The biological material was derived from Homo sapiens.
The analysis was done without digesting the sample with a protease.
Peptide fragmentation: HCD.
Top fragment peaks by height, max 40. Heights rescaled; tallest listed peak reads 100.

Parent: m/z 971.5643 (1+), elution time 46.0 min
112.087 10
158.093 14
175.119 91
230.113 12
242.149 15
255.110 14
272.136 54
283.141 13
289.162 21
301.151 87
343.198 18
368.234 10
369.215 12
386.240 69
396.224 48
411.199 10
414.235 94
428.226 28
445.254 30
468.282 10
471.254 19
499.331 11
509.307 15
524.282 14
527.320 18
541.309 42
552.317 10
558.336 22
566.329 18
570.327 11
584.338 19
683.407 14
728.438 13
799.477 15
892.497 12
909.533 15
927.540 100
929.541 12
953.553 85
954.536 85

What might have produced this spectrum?
ATAGIIGVNR
ID confidence: near certain

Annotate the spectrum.
175.119 y1+, 289.162 y2+, 445.254 y4+, 558.336 y5+, 728.438 y7+, 799.477 y8+, 301.151 b4+, 414.235 b5+, 527.320 b6+, 584.338 b7+, 683.407 b8+, 541.309 y5-NH3+, 396.224 b5-H2O+, 509.307 b6-H2O+, 566.329 b7-H2O+, 386.240 a5+, 953.553 p-H2O+, 954.536 p-NH3+, 230.113 int. TAG, 242.149 int. AGI, 343.198 int. TAGI, 112.087 Imm-R-NH3

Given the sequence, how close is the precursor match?
The m/z should be 971.5633 in theory, so the error is +1.1 ppm.

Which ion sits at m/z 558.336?
m/z 558.336 is assigned as y5+, that is, the last 5 residues (IGVNR), charge 1+.